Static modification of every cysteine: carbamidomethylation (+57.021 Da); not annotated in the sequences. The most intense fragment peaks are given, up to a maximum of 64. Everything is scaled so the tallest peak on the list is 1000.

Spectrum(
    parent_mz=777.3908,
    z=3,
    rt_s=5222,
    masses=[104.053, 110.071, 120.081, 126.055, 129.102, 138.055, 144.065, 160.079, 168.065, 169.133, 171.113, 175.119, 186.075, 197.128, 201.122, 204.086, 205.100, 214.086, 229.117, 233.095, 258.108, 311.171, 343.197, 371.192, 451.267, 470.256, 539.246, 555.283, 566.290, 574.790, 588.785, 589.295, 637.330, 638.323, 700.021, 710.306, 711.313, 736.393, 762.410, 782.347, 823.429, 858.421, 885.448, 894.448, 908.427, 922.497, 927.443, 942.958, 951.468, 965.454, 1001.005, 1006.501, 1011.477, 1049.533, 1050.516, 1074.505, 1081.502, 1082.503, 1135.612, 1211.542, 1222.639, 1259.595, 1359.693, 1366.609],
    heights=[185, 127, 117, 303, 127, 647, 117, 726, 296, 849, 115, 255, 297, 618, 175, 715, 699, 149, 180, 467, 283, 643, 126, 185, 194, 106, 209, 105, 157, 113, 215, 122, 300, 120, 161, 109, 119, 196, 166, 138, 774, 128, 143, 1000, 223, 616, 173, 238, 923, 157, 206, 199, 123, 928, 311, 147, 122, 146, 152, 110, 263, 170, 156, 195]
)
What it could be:
- MTPVNPTTEHSNVVSVADYIR [confident]
Calculated monoisotopic mass: 2329.1372 Da | Mass error: +5.7 ppm | Cleavages seen: 14 of 20 | Observed mass: 2329.151 Da | Order taken from the database: M1-T2, P6-E9, N12-V13, Y19-I20
Fragment matches: 104.053: immonium M; 110.071: immonium H; 169.133: internal-PV-CO; 171.113: internal-VA; 175.119: y1; 197.128: internal-PV; 205.100: a2; 233.095: b2; 311.171: internal-PVN; 451.267: y3; 566.290: y4; 637.330: y5; 700.021: y19+++; 736.393: y6; 823.429: y7; 885.448: y16-H2O++; 894.448: y16++; 922.497: y8; 942.958: y17-NH3++; 951.468: y17++; 1001.005: y18++; 1049.533: y19++; 1135.612: y10; 1222.639: y11; 1359.693: y12

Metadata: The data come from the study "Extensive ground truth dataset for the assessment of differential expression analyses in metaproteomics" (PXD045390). The peptides come from proteins digested with trypsin. Spectra were recorded on Orbitrap Exploris 480 using HCD fragmentation.